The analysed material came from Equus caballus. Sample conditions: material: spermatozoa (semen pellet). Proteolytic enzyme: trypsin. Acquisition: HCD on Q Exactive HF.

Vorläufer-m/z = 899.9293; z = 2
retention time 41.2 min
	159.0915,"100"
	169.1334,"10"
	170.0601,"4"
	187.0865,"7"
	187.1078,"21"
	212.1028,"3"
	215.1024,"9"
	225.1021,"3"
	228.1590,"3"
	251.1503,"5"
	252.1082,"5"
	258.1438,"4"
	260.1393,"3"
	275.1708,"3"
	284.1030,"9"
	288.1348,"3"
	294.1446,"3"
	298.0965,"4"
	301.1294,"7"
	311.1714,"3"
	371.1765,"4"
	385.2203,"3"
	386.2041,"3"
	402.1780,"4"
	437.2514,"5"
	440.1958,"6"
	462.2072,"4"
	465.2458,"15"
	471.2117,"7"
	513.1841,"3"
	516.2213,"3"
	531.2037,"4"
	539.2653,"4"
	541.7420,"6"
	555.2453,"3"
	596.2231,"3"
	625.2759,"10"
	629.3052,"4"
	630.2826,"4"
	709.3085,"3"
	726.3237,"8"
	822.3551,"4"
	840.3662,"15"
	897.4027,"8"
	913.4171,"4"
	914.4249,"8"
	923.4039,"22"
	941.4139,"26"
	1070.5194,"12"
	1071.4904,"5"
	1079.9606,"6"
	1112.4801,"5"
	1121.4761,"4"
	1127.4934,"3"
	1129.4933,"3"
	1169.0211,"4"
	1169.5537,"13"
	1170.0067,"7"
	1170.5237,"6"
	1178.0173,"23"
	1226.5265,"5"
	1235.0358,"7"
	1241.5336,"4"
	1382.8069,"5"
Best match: (+26.02)-LAC(+57.02)C(+57.02)VVGVC(+57.02)GPAPWAR, uncertain
Measured neutral mass: 1797.844 Da
Labelled peaks: 159.0915: imm(W); 371.1765: b3; 531.2037: b4; 630.2826: b5; 897.4027: y8-NH3; 914.4249: y8; 1070.5194: y10